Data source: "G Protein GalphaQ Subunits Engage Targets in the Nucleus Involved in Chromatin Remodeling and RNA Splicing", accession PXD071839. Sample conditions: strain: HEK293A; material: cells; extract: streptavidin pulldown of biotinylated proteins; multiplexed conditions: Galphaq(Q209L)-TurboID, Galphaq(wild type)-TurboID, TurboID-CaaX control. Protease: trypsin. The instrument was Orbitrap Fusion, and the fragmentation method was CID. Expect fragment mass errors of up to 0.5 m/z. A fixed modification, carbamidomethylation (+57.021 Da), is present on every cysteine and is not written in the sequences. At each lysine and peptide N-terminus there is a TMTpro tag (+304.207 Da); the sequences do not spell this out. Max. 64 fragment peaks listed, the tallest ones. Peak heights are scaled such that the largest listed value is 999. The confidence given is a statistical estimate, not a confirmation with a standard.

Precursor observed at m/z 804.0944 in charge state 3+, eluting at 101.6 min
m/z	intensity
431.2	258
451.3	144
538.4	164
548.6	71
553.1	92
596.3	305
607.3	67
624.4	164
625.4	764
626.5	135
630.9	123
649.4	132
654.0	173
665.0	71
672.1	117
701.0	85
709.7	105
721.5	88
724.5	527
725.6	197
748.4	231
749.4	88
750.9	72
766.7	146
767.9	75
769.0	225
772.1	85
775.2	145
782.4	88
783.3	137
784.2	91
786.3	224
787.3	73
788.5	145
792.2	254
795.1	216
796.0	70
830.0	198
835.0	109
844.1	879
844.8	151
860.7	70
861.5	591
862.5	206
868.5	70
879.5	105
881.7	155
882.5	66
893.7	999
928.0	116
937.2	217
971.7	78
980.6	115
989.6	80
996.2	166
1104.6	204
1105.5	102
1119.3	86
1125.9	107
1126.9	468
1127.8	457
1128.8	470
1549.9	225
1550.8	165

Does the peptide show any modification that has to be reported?
No, none to report.

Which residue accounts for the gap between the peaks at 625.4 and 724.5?
The residue matching the gap of 99.1 is valine (V), residue mass 99.1.

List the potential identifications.
DNDVIQDSSSALHVSSK - 99%

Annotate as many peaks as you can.
* 451.3 = y_1
* 538.4 = y_2
* 625.4 = y_3
* 724.5 = y_4
* 654.0 = y_10 2+
* 881.7 = y_14 2+
* 996.2 = y_16 2+
* 649.4 = b_3
* 748.4 = b_4
* 989.6 = b_6
* 1104.6 = b_7
* 596.3 = b_8 2+
* 844.1 = b_13 2+
* 893.7 = b_14 2+
* 937.2 = b_15 2+
* 980.6 = b_16 2+
* 607.3 = y_3-H2O
* 630.9 = b_9-H2O 2+
* 835.0 = b_13-H2O 2+
* 928.0 = b_15-H2O 2+
* 861.5 = y_5 or b_5
* 1549.9 = y_12 or b_12
* 626.5 = y_3 isotope
* 725.6 = y_4 isotope
* 749.4 = b_4 isotope
* 1105.5 = b_7 isotope

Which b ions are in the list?
b3, b4, b6, b7, b8, b13, b14, b15 and b16.